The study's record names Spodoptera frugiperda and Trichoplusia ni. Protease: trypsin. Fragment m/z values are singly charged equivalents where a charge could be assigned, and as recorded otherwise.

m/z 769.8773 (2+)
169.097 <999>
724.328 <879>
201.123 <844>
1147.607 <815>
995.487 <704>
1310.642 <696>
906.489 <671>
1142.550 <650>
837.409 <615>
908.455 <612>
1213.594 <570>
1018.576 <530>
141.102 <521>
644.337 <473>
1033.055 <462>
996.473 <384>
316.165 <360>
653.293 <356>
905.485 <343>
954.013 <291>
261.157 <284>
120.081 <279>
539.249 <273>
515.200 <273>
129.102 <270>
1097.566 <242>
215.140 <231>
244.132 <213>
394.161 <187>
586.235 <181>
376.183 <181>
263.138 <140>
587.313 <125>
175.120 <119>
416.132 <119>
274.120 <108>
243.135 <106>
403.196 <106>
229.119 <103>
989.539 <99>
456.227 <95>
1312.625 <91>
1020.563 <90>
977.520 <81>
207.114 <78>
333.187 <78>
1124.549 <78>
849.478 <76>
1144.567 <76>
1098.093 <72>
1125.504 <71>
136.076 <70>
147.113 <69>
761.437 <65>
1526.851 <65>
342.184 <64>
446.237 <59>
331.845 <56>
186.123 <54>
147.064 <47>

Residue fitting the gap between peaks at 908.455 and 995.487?
Peak-to-peak difference 87.032; matches serine (S), residue mass 87.032.

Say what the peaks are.
m/z 120.081: Imm-F
m/z 129.102: y1-H2O
m/z 136.076: Imm-Y
m/z 141.102: internal-PA-CO
m/z 147.113: y1
m/z 169.097: internal-PA
m/z 201.123: a2
m/z 229.119: b2
m/z 244.132: y2-NH3
m/z 261.157: y2
m/z 316.165: internal-PAF
m/z 376.183: y3
m/z 403.196: internal-PAFS
m/z 539.249: y4
m/z 653.293: y5
m/z 724.328: y6
m/z 837.409: y7
m/z 908.455: y8
m/z 995.487: y9
m/z 1124.549: y10-H2O
m/z 1125.504: y10-NH3
m/z 1142.550: y10
m/z 1213.594: y11
m/z 1310.642: y12

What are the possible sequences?
DIPAFSALANYDNK, very strong

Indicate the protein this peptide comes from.
Interleukin-1 receptor-associated kinase 4-like (LOC113500756, A0A7E5W9X9, Trichoplusia ni), residues 188 to 201.

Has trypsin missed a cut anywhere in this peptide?
Zero.

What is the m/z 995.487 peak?
m/z 995.487 corresponds to y9, i.e. the last 9 residues (SALANYDNK), charge 1+.